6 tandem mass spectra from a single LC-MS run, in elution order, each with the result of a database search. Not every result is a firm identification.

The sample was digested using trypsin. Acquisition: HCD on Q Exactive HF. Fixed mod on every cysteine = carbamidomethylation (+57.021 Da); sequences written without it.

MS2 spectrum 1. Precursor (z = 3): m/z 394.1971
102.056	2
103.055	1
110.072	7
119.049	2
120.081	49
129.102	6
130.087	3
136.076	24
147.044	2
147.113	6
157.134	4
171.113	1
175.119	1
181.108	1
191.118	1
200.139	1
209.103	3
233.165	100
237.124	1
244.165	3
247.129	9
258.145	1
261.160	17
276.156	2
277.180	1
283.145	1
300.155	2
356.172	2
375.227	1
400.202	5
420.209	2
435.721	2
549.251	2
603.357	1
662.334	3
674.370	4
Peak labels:
147.113 → y1 +K
276.156 → y2 +E
420.209 → y4 +SG
549.251 → y5 +E
662.334 → y6 +L
400.202 → y7²⁺ +H
435.721 → y8²⁺ +A
129.102 → y1-H2O
130.087 → y1-NH3
258.145 → y2-H2O
283.145 → a2
356.172 → int FAH
102.056 → immonium E
110.072 → immonium H
120.081 → immonium F
136.076 → immonium Y
Call: YFAHLESGEK
How sure: 90%
Close rivals: none found
Cleavages seen: 7 of 9
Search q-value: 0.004
Precursor neutral mass: 1179.569 Da

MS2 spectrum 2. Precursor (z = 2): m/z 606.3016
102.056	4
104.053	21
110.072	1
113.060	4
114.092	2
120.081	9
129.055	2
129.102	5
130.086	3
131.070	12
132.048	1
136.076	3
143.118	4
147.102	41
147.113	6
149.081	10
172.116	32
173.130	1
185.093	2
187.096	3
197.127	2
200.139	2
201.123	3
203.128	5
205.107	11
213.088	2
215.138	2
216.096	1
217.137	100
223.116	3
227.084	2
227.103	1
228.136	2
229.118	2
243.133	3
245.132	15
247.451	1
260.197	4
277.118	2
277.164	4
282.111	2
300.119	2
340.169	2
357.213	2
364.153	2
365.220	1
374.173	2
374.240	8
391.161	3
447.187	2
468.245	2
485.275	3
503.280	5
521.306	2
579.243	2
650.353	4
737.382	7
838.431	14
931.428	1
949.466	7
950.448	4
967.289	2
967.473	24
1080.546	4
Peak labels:
147.113 → y1 +K
260.197 → y2 +L
374.240 → y3 +N
503.280 → y4 +E
650.353 → y5 +F
737.382 → y6 +S
838.431 → y7 +T
967.473 → y8 +E
1080.546 → y9 +I
245.132 → b2 +MI
374.173 → b3 +E
129.102 → y1-H2O
130.086 → y1-NH3
357.213 → y3-NH3
485.275 → y4-H2O
949.466 → y8-H2O
950.448 → y8-NH3
217.137 → a2
200.139 → int NL-CO
215.138 → int IE-CO
228.136 → int NL
243.133 → int IE
277.118 → int FE
391.161 → int FEN
102.056 → immonium E
104.053 → immonium M
120.081 → immonium F
Call: MIETSFENLK
How sure: 99%
Close rivals: none found
Cleavages seen: 9 of 9
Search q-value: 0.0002
Precursor neutral mass: 1210.589 Da

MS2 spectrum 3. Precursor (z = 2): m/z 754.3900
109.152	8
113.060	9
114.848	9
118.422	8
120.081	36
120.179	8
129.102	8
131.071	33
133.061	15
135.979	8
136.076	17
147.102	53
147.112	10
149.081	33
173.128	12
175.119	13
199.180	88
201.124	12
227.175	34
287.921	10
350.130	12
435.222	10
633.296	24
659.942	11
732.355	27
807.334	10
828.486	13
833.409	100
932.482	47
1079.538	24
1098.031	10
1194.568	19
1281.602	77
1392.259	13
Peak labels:
175.119 → y1 +R
633.296 → y5
732.355 → y6 +V
833.409 → y7 +T
932.482 → y8 +V
1079.538 → y9 +F
1194.568 → y10 +D
1281.602 → y11 +S
227.175 → b2 +IL
199.180 → a2
173.128 → int LS-CO
201.124 → int LS
120.081 → immonium F
Call: ILSDFVTVNENTR
How sure: 99%
Close rivals: none found
Cleavages seen: 8 of 12
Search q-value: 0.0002
Precursor neutral mass: 1506.765 Da

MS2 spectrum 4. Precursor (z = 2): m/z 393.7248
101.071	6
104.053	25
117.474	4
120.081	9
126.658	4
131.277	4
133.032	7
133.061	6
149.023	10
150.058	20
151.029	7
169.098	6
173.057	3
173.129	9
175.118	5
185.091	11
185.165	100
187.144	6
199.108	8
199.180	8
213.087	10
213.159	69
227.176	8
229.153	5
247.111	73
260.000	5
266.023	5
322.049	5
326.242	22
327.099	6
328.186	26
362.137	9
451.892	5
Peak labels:
150.058 → y1 +M
247.111 → y2 +P
362.137 → y3 +D
213.159 → b2 +VI
326.242 → b3 +L
185.165 → a2
185.091 → int DP-CO
199.180 → int IL-CO
213.087 → int DP
227.176 → int IL
328.186 → int LVD
104.053 → immonium M
Call: VILVDPM
How sure: 95%
Close rivals: none found
Cleavages seen: 5 of 6
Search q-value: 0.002
Precursor neutral mass: 785.435 Da

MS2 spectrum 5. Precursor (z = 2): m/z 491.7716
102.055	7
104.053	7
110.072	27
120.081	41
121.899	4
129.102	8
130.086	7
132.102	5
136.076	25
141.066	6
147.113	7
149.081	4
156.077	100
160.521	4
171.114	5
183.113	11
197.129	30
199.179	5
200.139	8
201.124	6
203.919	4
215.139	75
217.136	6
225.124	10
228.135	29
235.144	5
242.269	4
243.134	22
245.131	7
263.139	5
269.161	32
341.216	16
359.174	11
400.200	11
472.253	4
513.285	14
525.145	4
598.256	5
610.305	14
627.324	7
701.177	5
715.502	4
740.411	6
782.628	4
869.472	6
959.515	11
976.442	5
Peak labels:
156.077 → y1 +H
269.161 → y2 +I
400.200 → y3 +M
513.285 → y4 +L
627.324 → y5 +N
740.411 → y6 +L
243.134 → b2 +EL
610.305 → y5-NH3
225.124 → b2-H2O
102.055 → a1
215.139 → a2
200.139 → int LN-CO
217.136 → int LM-CO
228.135 → int LN
245.131 → int LM
341.216 → int LLN
359.174 → int NLM
104.053 → immonium M
110.072 → immonium H
Call: ELLNLMIH
How sure: 99%
Close rivals: none found
Cleavages seen: 6 of 7
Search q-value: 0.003
Precursor neutral mass: 981.529 Da

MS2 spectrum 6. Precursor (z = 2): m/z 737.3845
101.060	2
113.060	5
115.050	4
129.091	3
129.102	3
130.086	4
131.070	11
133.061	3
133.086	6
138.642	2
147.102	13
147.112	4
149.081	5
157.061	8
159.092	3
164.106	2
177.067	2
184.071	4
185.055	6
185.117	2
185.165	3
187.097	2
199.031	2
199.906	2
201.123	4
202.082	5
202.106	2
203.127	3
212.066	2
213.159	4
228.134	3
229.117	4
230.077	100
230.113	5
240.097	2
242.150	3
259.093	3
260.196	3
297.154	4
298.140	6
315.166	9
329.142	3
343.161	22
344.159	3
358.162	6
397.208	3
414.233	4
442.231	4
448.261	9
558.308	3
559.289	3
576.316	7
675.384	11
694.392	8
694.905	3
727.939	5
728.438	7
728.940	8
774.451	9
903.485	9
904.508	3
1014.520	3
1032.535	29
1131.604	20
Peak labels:
147.112 → y1 +K
260.196 → y2 +I
448.261 → y4 +GM
576.316 → y5 +Q
675.384 → y6 +V
774.451 → y7 +V
1032.535 → y9 +EE
1131.604 → y10 +V
230.077 → b2 +NN[Deamidated]
343.161 → b3 +I
442.231 → b4 +V
129.102 → y1-H2O
130.086 → y1-NH3
559.289 → y5-NH3
1014.520 → y9-H2O
212.066 → b2-H2O
202.082 → a2
315.166 → a3
414.233 → a4
185.165 → int IV-CO
201.123 → int N[Deamidated]I-CO
213.159 → int IV
228.134 → int VQ
229.117 → int N[Deamidated]I
259.093 → int EE
358.162 → int VEE
Call: NN[Deamidated]IVEEVVQGMIK
How sure: 55%
Close rivals: N[Deamidated]NIVEEVVQGMIK - 40%
Too few site-determining ions to place the modification firmly.
Precursor neutral mass: 1472.754 Da